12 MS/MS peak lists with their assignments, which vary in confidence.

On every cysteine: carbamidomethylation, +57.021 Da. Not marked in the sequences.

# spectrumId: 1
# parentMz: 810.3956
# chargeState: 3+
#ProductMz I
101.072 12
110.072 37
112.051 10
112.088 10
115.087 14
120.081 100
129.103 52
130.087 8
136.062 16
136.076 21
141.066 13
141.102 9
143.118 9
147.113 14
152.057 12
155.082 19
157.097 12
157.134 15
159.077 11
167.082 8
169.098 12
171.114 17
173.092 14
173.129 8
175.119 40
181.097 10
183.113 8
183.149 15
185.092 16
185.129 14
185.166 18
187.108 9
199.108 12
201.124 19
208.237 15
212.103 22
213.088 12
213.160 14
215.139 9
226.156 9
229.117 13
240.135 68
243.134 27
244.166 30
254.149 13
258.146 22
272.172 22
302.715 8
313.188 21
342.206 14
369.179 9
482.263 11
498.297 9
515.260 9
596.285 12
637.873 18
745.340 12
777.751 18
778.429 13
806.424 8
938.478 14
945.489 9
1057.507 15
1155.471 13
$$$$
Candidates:
* GTVLEVLGTAFSVGCQVDGKS(ph)PK (good, 90%)
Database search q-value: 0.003 | Species: Neurospora crassa | Residues the ladder does not order: G1-T2, L4-D18, G19-S21
What each peak is: {"imm F": 120.081, "b3-H2O": 240.135, "y1-H2O": 129.103, "y2": 244.166, "b3": 258.146, "y3-H3PO4": 313.188, "y10-H3PO4": 1057.507, "VLE internal": 342.206, "y1": 147.113, "b2-H2O": 141.066, "imm Q": 101.072, "y3-H3PO4++": 157.097, "y5": 596.285, "b2": 159.077, "b5-H2O": 482.263, "y2-H2O": 226.156, "y1-NH3": 130.087}

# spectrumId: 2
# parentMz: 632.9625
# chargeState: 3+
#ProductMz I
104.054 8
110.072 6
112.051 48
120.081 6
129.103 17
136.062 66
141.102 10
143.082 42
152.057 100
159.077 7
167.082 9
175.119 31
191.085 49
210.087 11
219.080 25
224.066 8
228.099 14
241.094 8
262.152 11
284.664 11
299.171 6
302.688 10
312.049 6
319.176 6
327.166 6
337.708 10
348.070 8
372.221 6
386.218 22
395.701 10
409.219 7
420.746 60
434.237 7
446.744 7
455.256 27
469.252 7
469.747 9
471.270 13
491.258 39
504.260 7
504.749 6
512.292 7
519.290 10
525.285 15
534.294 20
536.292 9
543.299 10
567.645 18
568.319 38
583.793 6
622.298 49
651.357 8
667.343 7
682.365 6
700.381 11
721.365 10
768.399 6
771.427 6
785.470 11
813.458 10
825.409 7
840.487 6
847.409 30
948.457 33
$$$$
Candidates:
* RLGQGTSIAS(ph)PT(ph)PPAQR (good, 90%)
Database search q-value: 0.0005 | Species: Neurospora crassa | Residues the ladder does not order: R1-G5, T6-S7, A9-T12, P14-Q16
What each peak is: {"y5": 568.319, "y1": 175.119, "y4": 471.270, "y5++": 284.664, "b7": 700.381, "b8": 813.458, "y6-H3PO4": 651.357, "b5": 512.292, "b9-NH3++": 434.237, "b7-H2O": 682.365}

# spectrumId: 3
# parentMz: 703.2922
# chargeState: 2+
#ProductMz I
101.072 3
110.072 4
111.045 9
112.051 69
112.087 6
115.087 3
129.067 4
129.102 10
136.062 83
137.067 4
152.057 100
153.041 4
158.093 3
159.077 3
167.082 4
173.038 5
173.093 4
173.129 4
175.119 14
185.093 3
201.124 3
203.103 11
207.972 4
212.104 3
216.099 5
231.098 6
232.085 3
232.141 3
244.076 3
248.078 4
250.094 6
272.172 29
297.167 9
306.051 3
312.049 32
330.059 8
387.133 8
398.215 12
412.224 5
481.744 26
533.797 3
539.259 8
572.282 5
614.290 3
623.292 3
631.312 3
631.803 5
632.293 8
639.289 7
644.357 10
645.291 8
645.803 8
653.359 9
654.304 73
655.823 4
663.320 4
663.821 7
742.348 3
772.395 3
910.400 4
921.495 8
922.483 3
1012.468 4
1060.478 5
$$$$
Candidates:
* TEDSSSFRPGS(ph)R (good, 85%)
* anything else (speculative, 15%)
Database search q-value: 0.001 | Species: Neurospora crassa | Residues the ladder does not order: T1-E2, S4-R8, P9-S11
What each peak is: {"parent-H3PO4++": 654.304, "y9-H3PO4++": 481.744, "y1": 175.119, "y4-H3PO4": 398.215, "a2": 203.103, "y10-H3PO4++": 539.259, "imm R-NH3": 112.087, "b2": 231.098, "y9": 1060.478, "b8": 910.400, "y1-NH3": 158.093}

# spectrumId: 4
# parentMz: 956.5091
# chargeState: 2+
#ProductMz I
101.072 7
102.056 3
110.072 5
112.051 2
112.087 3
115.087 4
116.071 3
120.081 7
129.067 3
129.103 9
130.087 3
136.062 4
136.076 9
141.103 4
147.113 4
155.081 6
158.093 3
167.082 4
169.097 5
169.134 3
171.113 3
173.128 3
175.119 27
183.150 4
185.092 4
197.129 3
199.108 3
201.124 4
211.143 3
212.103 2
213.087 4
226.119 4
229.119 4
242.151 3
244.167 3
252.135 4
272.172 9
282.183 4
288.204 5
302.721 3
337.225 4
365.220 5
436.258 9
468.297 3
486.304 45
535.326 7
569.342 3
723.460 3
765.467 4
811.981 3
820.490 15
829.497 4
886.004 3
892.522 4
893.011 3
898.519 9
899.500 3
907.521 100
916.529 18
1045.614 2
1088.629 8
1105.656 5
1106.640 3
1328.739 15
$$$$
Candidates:
* SSPGPLAVPSRPVT(ph)PTLR (good, 85%)
* anything else (speculative, 15%)
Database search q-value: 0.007 | Species: Neurospora crassa | Residues the ladder does not order: S1-T14, P15-T16
What each peak is: {"parent-H3PO4++": 907.521, "y4": 486.304, "y1": 175.119, "y16-H3PO4++": 820.490, "b14-H3PO4": 1328.739, "PGPLA internal": 436.258, "PGPLAV internal": 535.326, "PG internal": 155.081, "y10-H3PO4": 1105.656, "PGPL internal": 365.220, "y2": 288.204, "PL-CO internal": 183.150, "SP internal": 185.092, "PLA internal": 282.183, "PGP internal": 252.135, "y7-H3PO4": 765.467, "SP-H2O internal": 167.082, "PL internal": 211.143, "VP internal": 197.129, "AV internal": 171.113, "y4-H2O": 468.297, "PT internal": 199.108, "y5-H3PO4": 569.342, "VP-CO internal": 169.134, "imm R-NH3": 112.087, "y1-NH3": 158.093}

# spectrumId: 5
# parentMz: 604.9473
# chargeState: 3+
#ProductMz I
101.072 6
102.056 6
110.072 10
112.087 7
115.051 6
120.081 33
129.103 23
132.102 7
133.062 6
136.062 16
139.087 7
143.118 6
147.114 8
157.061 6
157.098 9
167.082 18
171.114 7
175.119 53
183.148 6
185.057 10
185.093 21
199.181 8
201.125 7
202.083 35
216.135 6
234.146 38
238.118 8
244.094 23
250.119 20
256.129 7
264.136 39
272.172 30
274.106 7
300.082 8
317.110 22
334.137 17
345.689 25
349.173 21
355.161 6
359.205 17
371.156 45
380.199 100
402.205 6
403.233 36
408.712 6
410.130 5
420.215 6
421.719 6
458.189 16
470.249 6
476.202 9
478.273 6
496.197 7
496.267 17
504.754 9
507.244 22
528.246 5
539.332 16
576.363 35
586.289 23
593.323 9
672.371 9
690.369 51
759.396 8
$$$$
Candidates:
* SNDQLLSPTS(ph)PPHSPR (good, 95%)
Species: Neurospora crassa | Residues the ladder does not order: S1-N2, Q4-S7, P8-S10
What each peak is: {"y7-H3PO4++": 380.199, "y1": 175.119, "y6": 690.369, "b2": 202.083, "y2": 272.172, "y6++": 345.689, "b3": 317.110, "y4": 496.267, "y3": 359.205, "b2-NH3": 185.057, "imm H": 110.072, "y5": 593.323, "y6-H2O": 672.371, "b3-NH3": 300.082, "y7-H3PO4": 759.396, "imm R-NH3": 112.087, "imm Q": 101.072, "y9++": 528.246}

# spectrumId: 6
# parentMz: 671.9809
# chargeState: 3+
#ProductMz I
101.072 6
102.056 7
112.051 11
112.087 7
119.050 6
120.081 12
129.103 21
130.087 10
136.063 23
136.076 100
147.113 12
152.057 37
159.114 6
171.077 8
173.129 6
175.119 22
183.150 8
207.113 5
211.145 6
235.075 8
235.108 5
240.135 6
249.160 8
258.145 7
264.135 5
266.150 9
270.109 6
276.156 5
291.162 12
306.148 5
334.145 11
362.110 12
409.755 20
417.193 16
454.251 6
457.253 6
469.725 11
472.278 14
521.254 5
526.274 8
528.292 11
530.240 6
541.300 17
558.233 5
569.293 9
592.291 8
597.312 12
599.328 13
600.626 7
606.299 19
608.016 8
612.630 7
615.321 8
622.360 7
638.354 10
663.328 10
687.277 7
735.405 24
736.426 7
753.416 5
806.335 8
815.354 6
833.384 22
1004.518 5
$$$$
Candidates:
* M(ox)SVVNDSGVYLPPS(ph)PVEK (firm, 99%)
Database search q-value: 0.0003 | Species: Neurospora crassa | Residues the ladder does not order: M1-S2, V4-G8, V9-L11, P12-S14, P15-V16
What each peak is: {"imm Y": 136.076, "y7-H3PO4": 735.405, "y7": 833.384, "y1-H2O": 129.103, "y5-H3PO4": 541.300, "y7++": 417.193, "y4": 472.278, "y1": 147.113, "PPS(ph) internal": 362.110, "b3": 334.145, "y1-NH3": 130.087, "y6-H3PO4": 638.354, "b8": 806.335, "b2-CH4SO": 171.077, "b2": 235.075, "PPS(ph)PVE internal": 687.277, "imm E": 102.056, "y2-H2O": 258.145, "PPS(ph)PV internal": 558.233, "a3": 306.148, "y2": 276.156}

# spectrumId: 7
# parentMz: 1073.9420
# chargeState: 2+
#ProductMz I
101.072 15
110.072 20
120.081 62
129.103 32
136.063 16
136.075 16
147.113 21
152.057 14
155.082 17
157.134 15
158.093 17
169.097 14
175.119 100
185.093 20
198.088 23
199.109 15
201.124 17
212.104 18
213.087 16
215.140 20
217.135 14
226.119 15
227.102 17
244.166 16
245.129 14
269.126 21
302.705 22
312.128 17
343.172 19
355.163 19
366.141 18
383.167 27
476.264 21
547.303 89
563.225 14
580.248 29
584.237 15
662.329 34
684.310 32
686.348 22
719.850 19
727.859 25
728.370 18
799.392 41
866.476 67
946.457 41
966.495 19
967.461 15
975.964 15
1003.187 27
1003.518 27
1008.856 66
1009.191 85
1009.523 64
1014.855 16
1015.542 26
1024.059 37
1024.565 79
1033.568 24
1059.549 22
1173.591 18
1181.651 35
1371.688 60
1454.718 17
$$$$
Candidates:
* GGS(ph)QANT(ph)PTNLFHDAGLMR (firm, 99%)
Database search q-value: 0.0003 | Species: Neurospora crassa | Residues the ladder does not order: G1-T7, P8-T9, G16-M18
What each peak is: {"y1": 175.119, "y5": 547.303, "imm F": 120.081, "y12": 1371.688, "y7": 799.392, "y8": 946.457, "y6": 662.329, "b5-H3PO4": 383.167, "y13-H3PO4++": 727.859, "y12++": 686.348, "y9": 1059.549, "y4": 476.264, "imm H": 110.072, "y10": 1173.591, "y13-H3PO4": 1454.718, "b4-H3PO4": 312.128, "y1-NH3": 158.093, "imm Q": 101.072}

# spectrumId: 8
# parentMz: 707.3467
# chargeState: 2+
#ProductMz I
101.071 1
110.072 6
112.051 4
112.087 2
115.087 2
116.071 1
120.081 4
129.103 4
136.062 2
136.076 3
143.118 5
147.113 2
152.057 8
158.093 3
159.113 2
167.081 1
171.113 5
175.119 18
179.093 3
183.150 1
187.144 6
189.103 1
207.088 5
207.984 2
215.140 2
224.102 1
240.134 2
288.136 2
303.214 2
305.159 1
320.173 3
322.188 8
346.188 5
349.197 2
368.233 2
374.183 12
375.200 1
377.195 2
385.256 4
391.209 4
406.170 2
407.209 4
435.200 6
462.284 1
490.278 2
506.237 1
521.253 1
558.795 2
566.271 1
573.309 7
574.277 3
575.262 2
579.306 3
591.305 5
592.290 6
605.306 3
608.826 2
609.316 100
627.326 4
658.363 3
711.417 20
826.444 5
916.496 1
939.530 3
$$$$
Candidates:
* VAS(ph)HLDPTQPIR (firm, 99%)
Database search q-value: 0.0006 | Species: Neurospora crassa | Residues the ladder does not order: V1-A2, S3-H4, P7-Q9, P10-I11
What each peak is: {"y6": 711.417, "y1": 175.119, "y10-H3PO4++": 573.309, "imm H": 110.072, "b2": 171.113, "a2": 143.118, "y7": 826.444, "y3": 385.256, "y1-NH3": 158.093, "parent-H3PO4++": 658.363, "b6-H3PO4": 605.306, "y8": 939.530, "b4-H3PO4": 377.195, "imm R-NH3": 112.087, "b5-H3PO4": 490.278, "y11-H3PO4++": 608.826, "y3-NH3": 368.233, "b3-H3PO4": 240.134, "imm Q": 101.071}

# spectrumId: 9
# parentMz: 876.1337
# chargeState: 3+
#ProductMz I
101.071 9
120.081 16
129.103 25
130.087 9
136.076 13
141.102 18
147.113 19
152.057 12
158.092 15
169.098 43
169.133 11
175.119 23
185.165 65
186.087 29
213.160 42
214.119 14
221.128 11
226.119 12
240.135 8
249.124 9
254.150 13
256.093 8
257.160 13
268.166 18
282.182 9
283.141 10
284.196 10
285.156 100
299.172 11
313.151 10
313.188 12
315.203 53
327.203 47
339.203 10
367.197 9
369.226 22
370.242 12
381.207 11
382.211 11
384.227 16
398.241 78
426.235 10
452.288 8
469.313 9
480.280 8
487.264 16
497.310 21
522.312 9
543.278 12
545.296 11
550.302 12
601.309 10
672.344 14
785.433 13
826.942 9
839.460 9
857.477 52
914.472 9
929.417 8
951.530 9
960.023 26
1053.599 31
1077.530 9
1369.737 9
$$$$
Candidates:
* IVNAVLPAVGGS(ph)VTNTPVPSKTEPAK (tentative, 50%)
* IVNAVLPAVGGSVTNT(ph)PVPSKTEPAK (speculative, 30%)
* IVNAVLPAVGGSVT(ph)NTPVPSKTEPAK (speculative, 5%)
Species: Neurospora crassa
What each peak is (top candidate): {"VNA internal": 285.156, "b4": 398.241, "a2": 185.165, "y3": 315.203, "y8": 857.477, "b3": 327.203, "PA internal": 169.098, "b2": 213.160, "y10": 1053.599, "NA internal": 186.087, "y20-H3PO4++": 960.023, "y1-H2O": 129.103, "b5": 497.310, "y1": 147.113, "PAV internal": 268.166, "PA-CO internal": 141.102, "VNAV internal": 384.227, "NA-CO internal": 158.092, "VN internal": 214.119, "PSKTE internal": 543.278, "PSK internal": 313.188, "PAVGG internal": 382.211, "y5": 545.296, "AVL internal": 284.196, "NTP internal": 313.151, "y4-H2O": 426.235, "y8-H2O": 839.460, "LPA internal": 282.182, "a5": 469.313, "y13": 1369.737, "y1-NH3": 130.087, "b5-NH3": 480.280}

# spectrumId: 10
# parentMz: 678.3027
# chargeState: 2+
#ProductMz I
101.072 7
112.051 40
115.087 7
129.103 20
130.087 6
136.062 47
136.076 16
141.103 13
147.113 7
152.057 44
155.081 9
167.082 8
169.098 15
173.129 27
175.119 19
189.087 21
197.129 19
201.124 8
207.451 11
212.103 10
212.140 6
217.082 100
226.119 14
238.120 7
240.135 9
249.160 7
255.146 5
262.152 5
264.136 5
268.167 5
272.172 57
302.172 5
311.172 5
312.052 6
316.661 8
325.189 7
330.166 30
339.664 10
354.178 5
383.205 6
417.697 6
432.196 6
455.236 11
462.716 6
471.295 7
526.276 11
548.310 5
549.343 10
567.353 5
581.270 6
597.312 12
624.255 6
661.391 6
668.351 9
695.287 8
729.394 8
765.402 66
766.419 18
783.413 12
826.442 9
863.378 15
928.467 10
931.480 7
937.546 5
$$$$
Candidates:
* SEIYPAAAGGS(ph)PR (firm, 99%)
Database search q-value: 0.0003 | Species: Neurospora crassa | Residues the ladder does not order: S1-E2, P5-A6, A8-S11
What each peak is: {"b2": 217.082, "y9-H3PO4": 765.402, "y2": 272.172, "b3": 330.166, "a2": 189.087, "y1": 175.119, "imm Y": 136.076, "PA internal": 169.098, "y9": 863.378, "PA-CO internal": 141.103, "y7-H3PO4": 597.312, "y6-H3PO4": 526.276, "y5-H3PO4": 455.236, "y10-H3PO4": 928.467, "PAA internal": 240.135, "y8-H3PO4": 668.351, "y7": 695.287, "y6": 624.255, "y9++": 432.196, "y9-H3PO4++": 383.205, "y2-NH3": 255.146, "PAAA internal": 311.172, "a3": 302.172}

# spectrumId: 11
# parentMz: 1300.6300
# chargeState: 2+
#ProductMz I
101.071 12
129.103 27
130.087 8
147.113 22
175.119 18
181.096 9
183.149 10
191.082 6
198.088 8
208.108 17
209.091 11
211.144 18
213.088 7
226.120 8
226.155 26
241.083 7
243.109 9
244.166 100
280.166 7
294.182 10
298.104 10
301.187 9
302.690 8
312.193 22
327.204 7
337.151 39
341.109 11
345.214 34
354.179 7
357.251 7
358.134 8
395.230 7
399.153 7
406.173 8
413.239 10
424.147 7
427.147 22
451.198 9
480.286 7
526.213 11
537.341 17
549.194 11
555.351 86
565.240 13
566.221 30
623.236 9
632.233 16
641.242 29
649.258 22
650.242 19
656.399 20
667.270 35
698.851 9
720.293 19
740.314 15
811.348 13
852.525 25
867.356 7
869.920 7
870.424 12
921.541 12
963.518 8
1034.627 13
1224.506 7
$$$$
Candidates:
* QPQNDTAEAGDDLIIS(ph)PVTPLTPK (good, 90%)
Species: Neurospora crassa | Residues the ladder does not order: Q1-P2, N4-S16, P17-V18, P20-L21
What each peak is: {"y2": 244.166, "y5": 555.351, "b3-NH3": 337.151, "b6-NH3": 667.270, "y3": 345.214, "b5-NH3": 566.221, "y1-H2O": 129.103, "y2-H2O": 226.155, "y8": 852.525, "y1": 147.113, "TPL internal": 312.193, "y6": 656.399, "PL internal": 211.144, "b2-H2O": 208.108, "y5-H2O": 537.341, "y10-H3PO4": 1034.627, "b5-H2O": 565.240, "y9-H3PO4": 921.541, "a1": 101.071, "b2-NH3": 209.091, "PL-CO internal": 183.149, "TPL-H2O internal": 294.182, "TPLT internal": 413.239, "b4-NH3": 451.198, "QN internal": 243.109, "b2": 226.120, "QND internal": 358.134, "y1-NH3": 130.087, "PVTP internal": 395.230, "b8-NH3": 867.356, "b3": 354.179, "y3-H2O": 327.204}

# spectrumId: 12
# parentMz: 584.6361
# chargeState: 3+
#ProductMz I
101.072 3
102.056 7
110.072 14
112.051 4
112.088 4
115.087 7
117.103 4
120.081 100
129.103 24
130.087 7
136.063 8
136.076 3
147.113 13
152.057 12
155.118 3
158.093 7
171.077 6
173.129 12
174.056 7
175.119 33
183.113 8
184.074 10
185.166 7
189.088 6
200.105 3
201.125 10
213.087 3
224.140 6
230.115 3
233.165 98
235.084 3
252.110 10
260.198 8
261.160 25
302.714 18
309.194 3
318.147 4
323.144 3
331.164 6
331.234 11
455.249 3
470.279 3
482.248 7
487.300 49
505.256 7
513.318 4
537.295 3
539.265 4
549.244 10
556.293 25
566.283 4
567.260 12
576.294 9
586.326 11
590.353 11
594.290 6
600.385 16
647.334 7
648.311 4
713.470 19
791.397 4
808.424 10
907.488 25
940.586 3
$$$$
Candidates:
* LSESS(ph)LDNLLLPSKR (tentative, 40%)
* LSES(ph)SLDNLLLPSKR (speculative, 35%)
* LS(ph)ESSLDNLLLPSKR (speculative, 10%)
Species: Neurospora crassa
What each peak is (top candidate): {"y4": 487.300, "y1": 175.119, "y6": 713.470, "y5": 600.385, "a2": 173.129, "b2": 201.125, "b2-H2O": 183.113, "imm E": 102.056, "y1-NH3": 158.093, "imm R-NH3": 112.088, "y8": 940.586, "y4-NH3": 470.279}

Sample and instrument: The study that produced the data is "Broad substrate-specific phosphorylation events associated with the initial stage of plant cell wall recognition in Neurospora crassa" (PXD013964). Organism(s): Neurospora crassa. Digested with trypsin. The measurements were made on Q Exactive.